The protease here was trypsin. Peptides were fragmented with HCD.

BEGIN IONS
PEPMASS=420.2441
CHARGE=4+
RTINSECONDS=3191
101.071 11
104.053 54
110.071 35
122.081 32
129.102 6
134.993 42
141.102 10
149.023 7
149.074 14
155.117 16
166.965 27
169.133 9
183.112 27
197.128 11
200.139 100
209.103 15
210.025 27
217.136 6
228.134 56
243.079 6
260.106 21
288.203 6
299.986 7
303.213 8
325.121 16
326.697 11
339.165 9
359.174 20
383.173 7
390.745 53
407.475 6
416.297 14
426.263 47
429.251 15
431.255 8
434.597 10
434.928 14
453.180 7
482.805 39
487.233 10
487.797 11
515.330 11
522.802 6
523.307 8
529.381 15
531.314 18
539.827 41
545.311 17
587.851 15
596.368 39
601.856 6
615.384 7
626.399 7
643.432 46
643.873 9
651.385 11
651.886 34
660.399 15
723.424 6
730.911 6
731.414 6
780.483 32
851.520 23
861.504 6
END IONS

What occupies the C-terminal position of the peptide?
Lysine, symbol K.

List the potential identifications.
NLMQLNLAHNILRK
Probability correct: 99%

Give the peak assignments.
200.14 [a2], 228.13 [b2], 104.05 [Imm-M], 390.75 [y6 2+], 426.26 [y7 2+], 539.83 [y9 2+], 482.81 [y8 2+], 596.37 [y10 2+], 110.07 [Imm-H], 651.89 [y11-NH3 2+], 780.48 [y6], 851.52 [y7], 260.11 [int. MQ], 359.17 [b3], 531.31 [y9-NH3 2+], 587.85 [y10-NH3 2+], 529.38 [y4], 660.40 [y11 2+], 209.10 [int. AH], 416.30 [y3], 101.07 [Imm-Q], 487.23 [b4], 303.21 [y2], 626.40 [y5-NH3], 129.10 [y1-H2O]

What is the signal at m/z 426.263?
The annotation at m/z 426.263 is y7 2+, which stands for the last 7 residues (AHNILRK), charge 2+.

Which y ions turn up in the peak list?
y2, y3, y4, y6, y7, y8, y9, y10 and y11.